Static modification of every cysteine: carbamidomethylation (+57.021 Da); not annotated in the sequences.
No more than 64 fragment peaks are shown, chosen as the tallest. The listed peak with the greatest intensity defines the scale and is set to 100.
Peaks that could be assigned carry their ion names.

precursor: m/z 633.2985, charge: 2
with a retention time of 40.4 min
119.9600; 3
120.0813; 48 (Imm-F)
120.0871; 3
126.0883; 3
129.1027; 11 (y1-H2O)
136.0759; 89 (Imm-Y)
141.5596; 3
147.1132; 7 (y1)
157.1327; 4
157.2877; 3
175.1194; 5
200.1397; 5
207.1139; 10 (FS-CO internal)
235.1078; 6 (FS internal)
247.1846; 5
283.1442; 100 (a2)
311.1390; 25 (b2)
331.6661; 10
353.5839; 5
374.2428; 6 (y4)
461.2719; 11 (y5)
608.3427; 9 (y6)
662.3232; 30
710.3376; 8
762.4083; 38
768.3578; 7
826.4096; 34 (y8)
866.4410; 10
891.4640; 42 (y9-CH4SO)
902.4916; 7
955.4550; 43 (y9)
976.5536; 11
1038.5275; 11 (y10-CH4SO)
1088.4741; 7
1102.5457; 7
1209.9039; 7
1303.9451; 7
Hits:
1. YFEAM[Oxidation]FSGGLK 99%
Formula: C59H84N12O17S | Explained intensity: 70% | Bond coverage: 6 of 10 | Residues the ladder does not order: Y1-F2, A4-M5, G8-L10

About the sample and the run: Material from Homo sapiens was analysed. The digest was prepared with trypsin. Fragmentation = HCD.